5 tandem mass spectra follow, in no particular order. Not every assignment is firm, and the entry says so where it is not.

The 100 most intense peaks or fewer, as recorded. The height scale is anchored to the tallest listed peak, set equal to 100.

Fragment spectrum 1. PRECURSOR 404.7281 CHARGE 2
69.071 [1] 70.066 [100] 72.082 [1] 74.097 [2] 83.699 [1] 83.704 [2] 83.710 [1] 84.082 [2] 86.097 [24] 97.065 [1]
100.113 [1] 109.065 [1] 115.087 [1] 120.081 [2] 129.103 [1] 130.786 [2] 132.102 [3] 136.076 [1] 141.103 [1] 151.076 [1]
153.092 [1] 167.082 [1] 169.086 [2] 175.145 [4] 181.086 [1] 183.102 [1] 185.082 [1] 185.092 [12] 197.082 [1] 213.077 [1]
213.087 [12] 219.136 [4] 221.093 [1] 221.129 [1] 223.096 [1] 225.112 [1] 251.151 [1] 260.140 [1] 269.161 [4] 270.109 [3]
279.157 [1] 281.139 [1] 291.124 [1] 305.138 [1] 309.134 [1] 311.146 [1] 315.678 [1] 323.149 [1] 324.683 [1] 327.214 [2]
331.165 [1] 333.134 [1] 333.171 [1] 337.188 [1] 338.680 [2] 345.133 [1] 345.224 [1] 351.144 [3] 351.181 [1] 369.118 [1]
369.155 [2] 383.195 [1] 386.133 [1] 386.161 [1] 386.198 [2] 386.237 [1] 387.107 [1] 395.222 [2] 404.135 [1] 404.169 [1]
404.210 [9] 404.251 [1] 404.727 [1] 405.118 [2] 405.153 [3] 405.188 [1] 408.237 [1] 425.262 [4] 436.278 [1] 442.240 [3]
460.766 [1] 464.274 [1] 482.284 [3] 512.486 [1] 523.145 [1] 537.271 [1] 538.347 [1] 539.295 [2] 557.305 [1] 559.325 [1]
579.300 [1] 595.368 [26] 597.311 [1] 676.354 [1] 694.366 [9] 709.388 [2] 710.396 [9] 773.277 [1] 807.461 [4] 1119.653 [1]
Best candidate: unassigned

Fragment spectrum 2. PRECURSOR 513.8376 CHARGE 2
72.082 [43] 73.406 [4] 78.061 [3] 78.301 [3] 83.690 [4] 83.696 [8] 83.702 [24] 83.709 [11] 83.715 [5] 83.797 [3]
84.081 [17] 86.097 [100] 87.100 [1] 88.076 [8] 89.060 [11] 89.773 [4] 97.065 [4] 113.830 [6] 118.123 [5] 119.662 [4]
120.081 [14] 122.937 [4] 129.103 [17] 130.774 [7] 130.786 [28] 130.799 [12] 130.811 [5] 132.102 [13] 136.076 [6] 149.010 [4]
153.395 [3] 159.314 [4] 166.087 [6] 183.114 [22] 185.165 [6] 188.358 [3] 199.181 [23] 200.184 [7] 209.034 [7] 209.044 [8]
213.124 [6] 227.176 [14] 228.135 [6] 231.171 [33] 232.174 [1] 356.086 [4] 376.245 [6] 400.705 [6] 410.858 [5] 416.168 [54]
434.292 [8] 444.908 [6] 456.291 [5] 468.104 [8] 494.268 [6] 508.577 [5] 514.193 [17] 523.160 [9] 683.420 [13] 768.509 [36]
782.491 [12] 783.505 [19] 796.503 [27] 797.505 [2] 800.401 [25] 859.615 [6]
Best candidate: KQKANLIVL
Match probability: 0.30
Other possibilities: KAIRVDLVL (confidence 0.20); anything else (confidence 0.50)
More than one peptide fits the precursor and some of the fragments.
Marked peaks under the best match: y1+ at 132.102; y2+ at 231.171; b4+ at 456.291; b6+ at 683.420; b7+ at 796.503; a7+ at 768.509; imm V at 72.082; imm K-NH3 at 84.081; imm L/I at 86.097; imm L/I 13C at 87.100; y2+ 13C at 232.174; b7+ 13C at 797.505

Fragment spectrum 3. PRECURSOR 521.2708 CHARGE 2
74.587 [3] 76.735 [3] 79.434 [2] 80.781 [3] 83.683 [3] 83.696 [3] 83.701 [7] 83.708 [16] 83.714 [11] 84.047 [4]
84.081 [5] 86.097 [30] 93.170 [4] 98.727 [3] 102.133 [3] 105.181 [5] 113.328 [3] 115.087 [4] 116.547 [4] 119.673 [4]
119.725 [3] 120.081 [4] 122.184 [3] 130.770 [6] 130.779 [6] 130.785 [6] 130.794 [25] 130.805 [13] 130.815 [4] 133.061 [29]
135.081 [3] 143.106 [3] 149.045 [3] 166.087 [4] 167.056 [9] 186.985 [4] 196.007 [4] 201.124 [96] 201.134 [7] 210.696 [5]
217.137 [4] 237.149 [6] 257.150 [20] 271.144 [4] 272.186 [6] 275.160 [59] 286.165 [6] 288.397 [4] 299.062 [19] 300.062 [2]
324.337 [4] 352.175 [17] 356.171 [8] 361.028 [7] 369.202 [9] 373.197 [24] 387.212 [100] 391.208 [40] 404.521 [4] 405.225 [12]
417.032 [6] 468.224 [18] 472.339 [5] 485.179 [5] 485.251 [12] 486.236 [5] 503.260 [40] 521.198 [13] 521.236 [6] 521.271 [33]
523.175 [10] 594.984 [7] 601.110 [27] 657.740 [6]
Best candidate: unassigned

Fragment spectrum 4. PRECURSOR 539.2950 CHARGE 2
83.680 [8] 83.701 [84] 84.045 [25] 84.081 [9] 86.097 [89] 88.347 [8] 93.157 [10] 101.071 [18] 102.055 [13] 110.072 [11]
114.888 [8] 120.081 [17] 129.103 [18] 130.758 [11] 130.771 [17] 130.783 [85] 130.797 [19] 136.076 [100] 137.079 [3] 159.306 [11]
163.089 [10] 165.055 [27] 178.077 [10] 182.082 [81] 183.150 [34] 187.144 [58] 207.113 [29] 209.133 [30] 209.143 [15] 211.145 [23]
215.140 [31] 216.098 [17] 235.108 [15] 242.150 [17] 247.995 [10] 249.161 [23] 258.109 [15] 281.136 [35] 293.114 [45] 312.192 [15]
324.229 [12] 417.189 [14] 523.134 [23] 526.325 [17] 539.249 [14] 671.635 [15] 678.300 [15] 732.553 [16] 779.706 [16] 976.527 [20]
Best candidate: TLTPIIQEY
Match probability: 0.70
Other possibilities: anything else (confidence 0.30)
Marked peaks: y1+ at 182.082; y8+ at 976.527; b2+ at 215.140; b5+ at 526.325; y2-H2O+ at 293.114; a2+ at 187.144; int. LTP at 312.192; int. PII at 324.229; imm E-H2O at 84.045; imm L/I at 86.097; imm Q at 101.071; imm E at 102.055; imm Y at 136.076; imm Y 13C at 137.079

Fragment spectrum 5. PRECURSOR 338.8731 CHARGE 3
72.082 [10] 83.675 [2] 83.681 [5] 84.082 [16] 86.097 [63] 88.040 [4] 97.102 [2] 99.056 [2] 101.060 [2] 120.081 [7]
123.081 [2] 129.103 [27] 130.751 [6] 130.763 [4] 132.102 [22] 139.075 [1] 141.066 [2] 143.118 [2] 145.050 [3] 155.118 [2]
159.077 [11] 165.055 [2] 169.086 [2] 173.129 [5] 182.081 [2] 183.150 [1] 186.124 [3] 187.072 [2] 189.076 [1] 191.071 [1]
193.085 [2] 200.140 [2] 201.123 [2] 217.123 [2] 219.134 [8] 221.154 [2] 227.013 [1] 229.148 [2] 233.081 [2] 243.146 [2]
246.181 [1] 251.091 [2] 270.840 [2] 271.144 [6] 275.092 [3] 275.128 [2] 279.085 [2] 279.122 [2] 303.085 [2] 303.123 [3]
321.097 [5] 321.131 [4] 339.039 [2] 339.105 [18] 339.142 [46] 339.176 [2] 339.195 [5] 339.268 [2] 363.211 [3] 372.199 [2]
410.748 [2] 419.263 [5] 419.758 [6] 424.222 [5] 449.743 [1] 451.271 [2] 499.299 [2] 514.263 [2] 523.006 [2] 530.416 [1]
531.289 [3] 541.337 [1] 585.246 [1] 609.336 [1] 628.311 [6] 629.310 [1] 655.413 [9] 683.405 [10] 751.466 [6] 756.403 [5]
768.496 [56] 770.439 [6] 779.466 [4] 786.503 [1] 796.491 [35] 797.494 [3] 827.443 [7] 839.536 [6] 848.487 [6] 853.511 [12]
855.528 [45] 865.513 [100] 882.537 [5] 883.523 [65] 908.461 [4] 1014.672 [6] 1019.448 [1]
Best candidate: not identified

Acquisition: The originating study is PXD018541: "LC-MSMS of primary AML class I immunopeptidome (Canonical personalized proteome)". The material is from Homo sapiens. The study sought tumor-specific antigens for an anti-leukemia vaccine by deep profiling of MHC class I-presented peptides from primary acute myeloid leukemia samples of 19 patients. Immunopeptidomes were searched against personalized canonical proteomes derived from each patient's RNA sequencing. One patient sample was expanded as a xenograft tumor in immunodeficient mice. There was no protease digestion in this experiment. Instrument | Q Exactive HF.